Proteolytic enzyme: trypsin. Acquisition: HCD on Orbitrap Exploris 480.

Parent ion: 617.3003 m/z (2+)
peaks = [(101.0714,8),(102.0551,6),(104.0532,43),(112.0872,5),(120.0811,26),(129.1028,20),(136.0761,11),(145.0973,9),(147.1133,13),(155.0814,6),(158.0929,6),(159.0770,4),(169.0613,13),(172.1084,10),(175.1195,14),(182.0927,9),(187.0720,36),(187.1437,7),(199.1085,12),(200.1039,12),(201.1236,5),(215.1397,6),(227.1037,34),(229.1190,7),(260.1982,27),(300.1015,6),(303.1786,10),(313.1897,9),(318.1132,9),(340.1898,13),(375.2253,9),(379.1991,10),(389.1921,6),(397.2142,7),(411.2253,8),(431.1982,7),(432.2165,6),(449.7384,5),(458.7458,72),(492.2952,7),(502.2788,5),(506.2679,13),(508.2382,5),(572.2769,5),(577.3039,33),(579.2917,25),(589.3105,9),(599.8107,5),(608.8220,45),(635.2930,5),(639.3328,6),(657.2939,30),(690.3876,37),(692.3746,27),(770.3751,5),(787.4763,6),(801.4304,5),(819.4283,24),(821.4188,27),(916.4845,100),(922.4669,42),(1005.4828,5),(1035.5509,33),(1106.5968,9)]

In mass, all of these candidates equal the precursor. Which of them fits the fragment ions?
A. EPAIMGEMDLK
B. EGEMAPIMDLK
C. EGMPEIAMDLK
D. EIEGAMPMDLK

C
The counts of b and y ions that match are 6 for A, 5 for B, 12 for C and 4 for D.

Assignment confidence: 99%
Fragment ions:
a1 102.0551
imm(M) 104.0532
y1-H2O 129.1028
y1 147.1133
a2 159.0770
b2-H2O 169.0613
b2 187.0720
PE-CO internal 199.1085
DL-CO internal 201.1236
PE internal 227.1037
DL internal 229.1190
y2 260.1982
b3-H2O 300.1015
b3 318.1132
PEI internal 340.1898
y3 375.2253
PEIA internal 411.2253
IAMD internal 431.1982
y8-H2O++ 449.7384
y8++ 458.7458
y4 506.2679
y5 577.3039
b6 657.2939
y6 690.3876
y7 819.4283
y8 916.4845
Likely interfering peptide: QALTELFEQR/2 at m/z 617.83, with y1 175.1195, b2 200.1039, y2 303.1786, b3 313.1897, y4 579.2917, y5 692.3746, y6 821.4188, y7 922.4669, y8 1035.5509